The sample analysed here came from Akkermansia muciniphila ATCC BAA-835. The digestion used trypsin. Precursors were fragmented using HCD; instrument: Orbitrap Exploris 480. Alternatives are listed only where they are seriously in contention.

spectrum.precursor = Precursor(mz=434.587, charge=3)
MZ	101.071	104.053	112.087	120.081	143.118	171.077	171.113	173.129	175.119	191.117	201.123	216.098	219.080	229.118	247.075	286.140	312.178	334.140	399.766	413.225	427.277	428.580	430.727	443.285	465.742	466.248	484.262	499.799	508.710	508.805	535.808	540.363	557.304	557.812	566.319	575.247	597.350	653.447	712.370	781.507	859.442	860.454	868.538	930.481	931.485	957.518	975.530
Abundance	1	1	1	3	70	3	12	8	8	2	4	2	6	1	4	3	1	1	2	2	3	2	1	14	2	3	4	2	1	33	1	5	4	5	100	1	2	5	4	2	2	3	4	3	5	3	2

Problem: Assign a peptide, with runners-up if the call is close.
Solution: GIDMSQILLRR
Assignment confidence: 0.90

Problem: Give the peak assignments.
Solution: [(175.12, "y1"), (399.77, "y6^2"), (443.29, "y7^2"), (508.81, "y8^2"), (566.32, "y9^2"), (171.11, "b2"), (286.14, "b3"), (427.28, "y3-NH3"), (540.36, "y4-NH3"), (653.45, "y5-NH3"), (781.51, "y6-NH3"), (868.54, "y7-NH3"), (499.80, "y8-H2O^2"), (143.12, "a2"), (428.58, "prec-H2O^3"), (201.12, "internal ID-CO"), (216.10, "internal SQ"), (219.08, "internal MS"), (229.12, "internal ID"), (247.08, "internal DM"), (101.07, "Q immonium"), (104.05, "M immonium"), (112.09, "R-NH3 immonium")]
Likely co-fragmented peptide: GLSIAFDLATHR [z=3] - y2 312.18, y3 413.23, y4 484.26, y5 597.35, y6 712.37, y7 859.44, y8 930.48